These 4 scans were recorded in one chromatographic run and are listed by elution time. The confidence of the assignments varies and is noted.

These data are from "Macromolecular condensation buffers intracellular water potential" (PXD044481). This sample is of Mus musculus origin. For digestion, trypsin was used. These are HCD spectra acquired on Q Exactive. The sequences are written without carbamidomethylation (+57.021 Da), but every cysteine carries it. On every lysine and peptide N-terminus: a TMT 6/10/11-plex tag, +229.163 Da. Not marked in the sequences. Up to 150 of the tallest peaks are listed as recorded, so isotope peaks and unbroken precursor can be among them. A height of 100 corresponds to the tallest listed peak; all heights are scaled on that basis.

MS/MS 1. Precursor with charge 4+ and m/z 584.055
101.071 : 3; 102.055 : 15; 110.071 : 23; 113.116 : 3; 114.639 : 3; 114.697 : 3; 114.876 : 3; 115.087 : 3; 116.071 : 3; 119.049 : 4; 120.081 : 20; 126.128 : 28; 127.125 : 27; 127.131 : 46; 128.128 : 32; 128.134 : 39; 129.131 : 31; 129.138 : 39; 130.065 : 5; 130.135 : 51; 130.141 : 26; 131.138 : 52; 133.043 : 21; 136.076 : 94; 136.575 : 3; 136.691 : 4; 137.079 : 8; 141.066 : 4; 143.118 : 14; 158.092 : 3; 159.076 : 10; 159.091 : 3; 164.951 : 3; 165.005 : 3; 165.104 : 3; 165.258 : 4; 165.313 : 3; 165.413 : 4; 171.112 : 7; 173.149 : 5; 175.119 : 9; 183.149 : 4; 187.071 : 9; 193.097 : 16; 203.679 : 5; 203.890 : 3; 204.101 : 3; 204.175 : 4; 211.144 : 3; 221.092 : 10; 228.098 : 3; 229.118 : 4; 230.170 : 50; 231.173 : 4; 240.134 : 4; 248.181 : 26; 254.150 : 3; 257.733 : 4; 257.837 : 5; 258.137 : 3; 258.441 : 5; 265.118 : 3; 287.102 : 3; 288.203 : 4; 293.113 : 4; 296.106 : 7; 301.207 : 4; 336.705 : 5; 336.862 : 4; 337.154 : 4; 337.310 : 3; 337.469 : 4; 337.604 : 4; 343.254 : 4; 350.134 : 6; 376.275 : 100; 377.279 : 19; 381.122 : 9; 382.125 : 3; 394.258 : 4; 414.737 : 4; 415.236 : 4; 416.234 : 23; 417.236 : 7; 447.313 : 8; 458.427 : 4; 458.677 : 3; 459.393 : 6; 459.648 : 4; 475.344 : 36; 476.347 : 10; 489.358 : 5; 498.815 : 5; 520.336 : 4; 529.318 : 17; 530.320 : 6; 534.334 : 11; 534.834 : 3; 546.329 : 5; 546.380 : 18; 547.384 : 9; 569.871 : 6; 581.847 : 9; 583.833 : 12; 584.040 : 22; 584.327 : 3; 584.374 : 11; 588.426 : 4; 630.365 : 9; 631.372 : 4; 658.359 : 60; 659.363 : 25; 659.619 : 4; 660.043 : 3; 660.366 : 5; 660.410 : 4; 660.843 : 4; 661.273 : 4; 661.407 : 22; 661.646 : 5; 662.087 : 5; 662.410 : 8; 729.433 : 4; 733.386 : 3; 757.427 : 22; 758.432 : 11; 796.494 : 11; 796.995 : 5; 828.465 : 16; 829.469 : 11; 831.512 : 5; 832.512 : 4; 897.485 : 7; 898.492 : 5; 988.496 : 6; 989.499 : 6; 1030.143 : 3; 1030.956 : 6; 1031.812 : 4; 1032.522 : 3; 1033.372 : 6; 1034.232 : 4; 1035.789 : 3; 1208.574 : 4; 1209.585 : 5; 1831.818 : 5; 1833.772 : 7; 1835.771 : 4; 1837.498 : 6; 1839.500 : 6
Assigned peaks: 102.06 (immonium E); 126.13 (reporter ion); 127.13 (reporter ion); 127.13 (reporter ion); 128.13 (reporter ion); 128.13 (reporter ion); 129.13 (reporter ion); 129.14 (reporter ion); 130.14 (reporter ion); 130.14 (reporter ion); 131.14 (reporter ion); 133.04 (immonium C(cam)); 136.08 (immonium Y); 137.08 (immonium Y M+1); 143.12 (int. VA-28); 159.08 (int. EG-28); 171.11 (int. VA); 187.07 (int. EG); 193.10 (int. YG-28); 221.09 (int. YG); 229.12 (int. DI); 230.17 (tag ion); 231.17 (tag ion M+1); 265.12 (int. YE-28); 293.11 (int. YE); 301.21 (b1); 350.13 (int. GYE); 376.28 (y1); 377.28 (y1 M+1); 381.12 (int. CYG); 382.13 (int. CYG M+1); 416.23 (b2); 417.24 (b2 M+1); 475.34 (y2); 476.35 (y2 M+1); 529.32 (b3); 530.32 (b3 M+1); 546.38 (y3); 547.38 (y3 M+1); 630.37 (a4); 631.37 (a4 M+1); 658.36 (b4); 659.36 (b4 M+1); 660.37 (b4 M+2); 661.41 (y4); 662.41 (y4 M+1); 729.43 (a5); 757.43 (b5); 758.43 (b5 M+1); 828.47 (b6); 829.47 (b6 M+1); 831.51 (y6); 832.51 (y6 M+1); 988.50 (b7); 989.50 (b7 M+1); 1208.57 (b9); 1209.59 (b9 M+1)
Call: ADIEVACYGYEGIDAVK via the M+2 peak (almost certain, 99%)
Theoretical neutral mass: 2330.1870 Da
Cleavages seen: 13 of 16

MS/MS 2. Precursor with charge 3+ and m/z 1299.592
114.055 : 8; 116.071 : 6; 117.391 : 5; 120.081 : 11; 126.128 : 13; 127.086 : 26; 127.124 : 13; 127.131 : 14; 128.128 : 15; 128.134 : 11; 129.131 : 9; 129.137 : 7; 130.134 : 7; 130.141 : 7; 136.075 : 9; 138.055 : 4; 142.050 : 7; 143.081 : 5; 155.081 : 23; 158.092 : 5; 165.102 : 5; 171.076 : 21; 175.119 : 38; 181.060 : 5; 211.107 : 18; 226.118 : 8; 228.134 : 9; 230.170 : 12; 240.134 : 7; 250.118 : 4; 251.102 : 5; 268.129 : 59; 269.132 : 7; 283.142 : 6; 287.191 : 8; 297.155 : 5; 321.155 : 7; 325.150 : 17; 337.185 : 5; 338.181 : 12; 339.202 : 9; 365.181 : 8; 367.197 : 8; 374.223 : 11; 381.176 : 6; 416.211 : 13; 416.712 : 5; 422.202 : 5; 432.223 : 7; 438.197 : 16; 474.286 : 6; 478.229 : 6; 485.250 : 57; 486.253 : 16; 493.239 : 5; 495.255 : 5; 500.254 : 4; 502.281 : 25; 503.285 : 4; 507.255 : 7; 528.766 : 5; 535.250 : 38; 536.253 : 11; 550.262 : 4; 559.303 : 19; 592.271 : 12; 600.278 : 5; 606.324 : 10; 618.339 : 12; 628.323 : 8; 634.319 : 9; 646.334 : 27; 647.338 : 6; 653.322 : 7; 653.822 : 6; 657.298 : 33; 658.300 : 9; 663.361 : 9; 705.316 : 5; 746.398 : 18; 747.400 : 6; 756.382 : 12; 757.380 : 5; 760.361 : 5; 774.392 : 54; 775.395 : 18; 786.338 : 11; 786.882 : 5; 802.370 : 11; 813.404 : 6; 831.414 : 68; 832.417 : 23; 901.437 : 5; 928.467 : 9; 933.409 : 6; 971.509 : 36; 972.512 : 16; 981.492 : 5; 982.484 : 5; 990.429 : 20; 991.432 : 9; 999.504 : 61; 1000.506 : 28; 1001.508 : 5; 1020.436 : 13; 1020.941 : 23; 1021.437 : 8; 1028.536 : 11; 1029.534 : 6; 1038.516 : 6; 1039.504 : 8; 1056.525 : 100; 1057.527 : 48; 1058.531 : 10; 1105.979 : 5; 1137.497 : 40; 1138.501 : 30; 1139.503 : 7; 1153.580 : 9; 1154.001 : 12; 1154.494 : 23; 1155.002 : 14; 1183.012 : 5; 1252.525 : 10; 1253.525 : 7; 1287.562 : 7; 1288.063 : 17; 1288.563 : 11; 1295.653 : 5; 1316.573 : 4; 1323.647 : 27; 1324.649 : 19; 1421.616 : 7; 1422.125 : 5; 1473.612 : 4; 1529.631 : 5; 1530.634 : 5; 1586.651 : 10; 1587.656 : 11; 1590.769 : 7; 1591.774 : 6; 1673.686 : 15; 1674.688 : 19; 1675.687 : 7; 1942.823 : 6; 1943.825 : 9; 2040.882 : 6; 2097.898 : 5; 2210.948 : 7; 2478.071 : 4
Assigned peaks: 120.08 (immonium F); 126.13 (reporter ion); 127.09 (int. GP-28); 127.12 (reporter ion); 127.13 (reporter ion); 128.13 (reporter ion); 128.13 (reporter ion); 129.13 (reporter ion); 129.14 (reporter ion); 130.13 (reporter ion); 130.14 (reporter ion); 136.08 (immonium Y); 143.08 (int. P[Oxidation]G-28); 155.08 (int. GP); 158.09 (y1-17); 171.08 (int. P[Oxidation]G); 175.12 (y1); 211.11 (int. PP[Oxidation]); 226.12 (int. GPA); 230.17 (tag ion); 268.13 (int. GPP[Oxidation]); 269.13 (int. GPP[Oxidation] M+1); 283.14 (int. QGP); 287.19 (b1); 321.16 (y2-17); 325.15 (int. GPP[Oxidation]G); 338.18 (y2); 365.18 (int. PP[Oxidation]GP); 367.20 (int. PP[Oxidation]GV); 374.22 (b2); 381.18 (int. P[Oxidation]GPP[Oxidation]); 438.20 (int. P[Oxidation]GPP[Oxidation]G); 474.29 (a3); 478.23 (int. PP[Oxidation]GPP[Oxidation]); 485.25 (y3); 486.25 (y3 M+1); 493.24 (int. PAGPP[Oxidation]G); 502.28 (b3); 503.29 (b3 M+1); 535.25 (int. PP[Oxidation]GPP[Oxidation]G); 536.25 (int. PP[Oxidation]GPP[Oxidation]G M+1); 559.30 (b4); 600.28 (y4); 618.34 (a5); 628.32 (b5-18); 646.33 (b5); 647.34 (b5 M+1); 657.30 (y5); 658.30 (y5 M+1); 746.40 (a6); 747.40 (a6 M+1); 756.38 (b6-18); 757.38 (b6-18 M+1); 774.39 (b6); 775.40 (b6 M+1); 786.34 (y6); 813.40 (b7-18); 831.41 (b7); 832.42 (b7 M+1); 928.47 (b8); 933.41 (y7); 971.51 (a9); 972.51 (a9 M+1); 981.49 (b9-18); 982.48 (b9-17); 990.43 (y8); 991.43 (y8 M+1); 999.50 (b9); 1000.51 (b9 M+1); 1001.51 (b9 M+2); 1020.44 (y19^2); 1020.94 (y19^2 M+1); 1021.44 (y19^2 M+2); 1028.54 (a10); 1029.53 (a10 M+1); 1038.52 (b10-18); 1039.50 (b10-17); 1056.53 (b10); 1057.53 (b10 M+1); 1058.53 (b10 M+2); 1137.50 (y9); 1138.50 (y9 M+1); 1139.50 (y9 M+2); 1153.58 (b11); 1154.00 (y22^2); 1154.49 (y22^2 M+1); 1155.00 (y22^2 M+2); 1252.53 (y10); 1253.53 (y10 M+1); 1287.56 (y25^2); 1288.06 (y25^2 M+1); 1288.56 (y25^2 M+2); 1295.65 (a13); 1323.65 (b13); 1324.65 (b13 M+1); 1529.63 (y13); 1530.63 (y13 M+1); 1586.65 (y14); 1587.66 (y14 M+1); 1590.77 (b16); 1591.77 (b16 M+1); 1673.69 (y15); 1674.69 (y15 M+1); 1675.69 (y15 M+2); 1942.82 (y18); 1943.83 (y18 M+1)
Call: GSQGSQGPAGPP[Oxidation]GPP[Oxidation]GPP[Oxidation]GPP[Oxidation]GVSGGGYDFGFEGDFYR (more likely than not, 65%)

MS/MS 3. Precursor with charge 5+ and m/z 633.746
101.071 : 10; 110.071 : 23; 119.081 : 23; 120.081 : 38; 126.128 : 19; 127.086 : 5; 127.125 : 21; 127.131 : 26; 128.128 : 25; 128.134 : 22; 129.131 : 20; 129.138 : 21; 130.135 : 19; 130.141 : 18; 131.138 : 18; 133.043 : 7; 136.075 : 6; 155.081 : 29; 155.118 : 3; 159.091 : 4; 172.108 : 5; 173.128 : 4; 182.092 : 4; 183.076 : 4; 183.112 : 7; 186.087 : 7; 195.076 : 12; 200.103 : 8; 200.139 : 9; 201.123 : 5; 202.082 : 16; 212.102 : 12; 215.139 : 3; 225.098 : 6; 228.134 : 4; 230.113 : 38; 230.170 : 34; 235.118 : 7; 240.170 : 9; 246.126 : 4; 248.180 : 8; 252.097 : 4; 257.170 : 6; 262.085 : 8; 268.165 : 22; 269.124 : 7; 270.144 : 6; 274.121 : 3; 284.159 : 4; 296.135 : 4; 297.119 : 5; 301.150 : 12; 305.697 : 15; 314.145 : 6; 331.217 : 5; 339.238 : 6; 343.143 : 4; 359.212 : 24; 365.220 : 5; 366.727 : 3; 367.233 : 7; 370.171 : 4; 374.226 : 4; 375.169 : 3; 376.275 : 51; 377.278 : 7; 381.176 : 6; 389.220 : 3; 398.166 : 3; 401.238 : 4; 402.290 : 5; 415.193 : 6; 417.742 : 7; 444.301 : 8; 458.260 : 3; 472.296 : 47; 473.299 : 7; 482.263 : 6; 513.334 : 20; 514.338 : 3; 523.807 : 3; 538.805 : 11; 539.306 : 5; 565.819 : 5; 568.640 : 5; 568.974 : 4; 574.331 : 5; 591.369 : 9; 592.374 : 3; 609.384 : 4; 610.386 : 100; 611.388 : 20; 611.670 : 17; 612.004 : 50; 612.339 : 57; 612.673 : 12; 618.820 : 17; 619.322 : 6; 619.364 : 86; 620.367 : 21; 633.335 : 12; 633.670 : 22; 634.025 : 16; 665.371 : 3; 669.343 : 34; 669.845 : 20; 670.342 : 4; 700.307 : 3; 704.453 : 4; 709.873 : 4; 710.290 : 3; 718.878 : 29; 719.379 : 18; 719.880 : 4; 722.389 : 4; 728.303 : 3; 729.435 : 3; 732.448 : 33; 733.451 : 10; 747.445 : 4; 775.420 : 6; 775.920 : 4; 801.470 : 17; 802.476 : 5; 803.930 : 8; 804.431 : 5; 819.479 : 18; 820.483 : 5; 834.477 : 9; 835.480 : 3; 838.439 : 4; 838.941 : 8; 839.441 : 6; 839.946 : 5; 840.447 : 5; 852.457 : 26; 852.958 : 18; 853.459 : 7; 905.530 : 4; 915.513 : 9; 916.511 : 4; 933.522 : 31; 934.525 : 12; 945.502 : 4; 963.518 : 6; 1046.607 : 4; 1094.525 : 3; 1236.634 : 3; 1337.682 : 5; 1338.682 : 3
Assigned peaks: 101.07 (immonium Q); 110.07 (immonium H); 120.08 (immonium F); 126.13 (reporter ion); 127.09 (int. PG-28); 127.13 (reporter ion); 127.13 (reporter ion); 128.13 (reporter ion); 128.13 (reporter ion); 129.13 (reporter ion); 129.14 (reporter ion); 130.14 (reporter ion); 130.14 (reporter ion); 131.14 (reporter ion); 133.04 (immonium C(cam)); 155.08 (int. PG); 172.11 (int. QA-28); 173.13 (int. IS-28); 183.11 (int. IS-18); 186.09 (int. AN); 200.10 (int. QA); 200.14 (int. NI-28); 201.12 (int. IS); 202.08 (int. SN); 212.10 (int. NP); 215.14 (int. IT); 225.10 (int. SH); 228.13 (int. NI); 230.11 (int. TQ); 230.17 (tag ion); 235.12 (int. HP); 246.13 (int. CL-28); 257.17 (y2^2); 262.09 (int. TC); 268.17 (int. PGI); 269.12 (int. NPG); 274.12 (int. CL); 301.15 (int. TQA); 305.70 (y3^2); 314.15 (int. QAN); 331.22 (a1); 359.21 (b1); 367.23 (int. PGIV); 374.23 (y4^2); 375.17 (int. TCL); 376.28 (y1); 377.28 (y1 M+1); 415.19 (int. TQAN); 417.74 (y5^2); 444.30 (a2); 472.30 (b2); 473.30 (b2 M+1); 482.26 (y6^2); 513.33 (y2); 514.34 (y2 M+1); 538.81 (y7^2); 539.31 (y7^2 M+1); 568.64 (y13^3); 568.97 (y13^3 M+1); 591.37 (a3); 592.37 (y3-18); 610.39 (y3); 611.39 (y3 M+1); 618.82 (y8^2); 619.32 (y8^2 M+1); 619.36 (b3); 620.37 (b3 M+1); 669.34 (y9^2); 669.85 (y9^2 M+1); 670.34 (y9^2 M+2); 704.45 (a4); 709.87 (y10-18^2); 718.88 (y10^2); 719.38 (y10^2 M+1); 719.88 (y10^2 M+2); 729.44 (y4-18); 732.45 (b4); 733.45 (b4 M+1); 747.45 (y4); 775.42 (y11^2); 775.92 (y11^2 M+1); 801.47 (b5-18); 802.48 (b5-18 M+1); 803.93 (y12^2); 804.43 (y12^2 M+1); 819.48 (b5); 820.48 (b5 M+1); 834.48 (y5); 835.48 (y5 M+1); 852.46 (y13^2); 852.96 (y13^2 M+1); 853.46 (y13^2 M+2); 905.53 (a6); 915.51 (b6-18); 916.51 (b6-18 M+1); 933.52 (b6); 934.53 (b6 M+1); 945.50 (y6-18); 963.52 (y6); 1046.61 (b7); 1236.63 (y8); 1337.68 (y9); 1338.68 (y9 M+1)
Call: EIFISNITQANPGIVTCLESHPHK via the M+1 peak (almost certain, 98%)
Theoretical neutral mass: 3162.6901 Da
Cleavages seen: 20 of 23

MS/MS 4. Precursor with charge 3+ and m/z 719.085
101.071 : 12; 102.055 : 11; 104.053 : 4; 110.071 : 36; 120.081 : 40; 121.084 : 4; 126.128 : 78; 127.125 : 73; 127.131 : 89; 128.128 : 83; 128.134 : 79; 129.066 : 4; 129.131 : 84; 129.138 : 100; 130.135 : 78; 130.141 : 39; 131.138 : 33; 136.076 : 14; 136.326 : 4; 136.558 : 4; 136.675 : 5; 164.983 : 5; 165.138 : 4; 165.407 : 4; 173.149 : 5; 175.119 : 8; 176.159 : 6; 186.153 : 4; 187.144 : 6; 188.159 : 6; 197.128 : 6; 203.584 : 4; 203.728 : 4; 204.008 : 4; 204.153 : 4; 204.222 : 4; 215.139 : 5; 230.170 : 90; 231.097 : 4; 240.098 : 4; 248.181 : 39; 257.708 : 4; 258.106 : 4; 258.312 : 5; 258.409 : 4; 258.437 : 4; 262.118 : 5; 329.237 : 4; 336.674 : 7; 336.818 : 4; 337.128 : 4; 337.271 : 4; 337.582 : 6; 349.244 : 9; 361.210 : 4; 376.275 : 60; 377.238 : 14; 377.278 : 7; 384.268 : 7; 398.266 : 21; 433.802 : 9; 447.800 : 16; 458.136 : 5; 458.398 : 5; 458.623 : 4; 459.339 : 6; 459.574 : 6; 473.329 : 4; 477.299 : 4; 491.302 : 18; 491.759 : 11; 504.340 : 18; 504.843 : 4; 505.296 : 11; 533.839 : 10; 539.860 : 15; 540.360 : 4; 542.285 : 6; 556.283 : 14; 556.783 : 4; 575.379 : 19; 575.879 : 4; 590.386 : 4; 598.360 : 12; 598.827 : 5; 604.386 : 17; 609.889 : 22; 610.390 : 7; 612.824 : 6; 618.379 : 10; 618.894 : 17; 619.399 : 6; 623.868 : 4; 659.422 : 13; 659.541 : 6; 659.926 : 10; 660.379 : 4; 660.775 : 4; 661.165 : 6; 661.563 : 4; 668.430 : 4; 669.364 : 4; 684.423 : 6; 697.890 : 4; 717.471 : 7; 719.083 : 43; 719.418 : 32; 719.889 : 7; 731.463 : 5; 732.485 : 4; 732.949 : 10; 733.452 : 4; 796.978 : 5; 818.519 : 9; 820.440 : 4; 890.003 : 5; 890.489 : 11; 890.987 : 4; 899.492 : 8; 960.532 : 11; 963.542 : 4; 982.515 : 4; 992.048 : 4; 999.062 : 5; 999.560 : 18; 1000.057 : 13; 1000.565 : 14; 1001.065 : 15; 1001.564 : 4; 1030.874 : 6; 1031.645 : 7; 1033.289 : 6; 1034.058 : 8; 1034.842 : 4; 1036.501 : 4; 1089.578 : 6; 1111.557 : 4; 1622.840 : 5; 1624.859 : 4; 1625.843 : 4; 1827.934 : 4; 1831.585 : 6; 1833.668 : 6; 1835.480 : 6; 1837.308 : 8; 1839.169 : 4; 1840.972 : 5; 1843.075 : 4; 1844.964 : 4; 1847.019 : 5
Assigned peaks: no assignments
Call: no confident match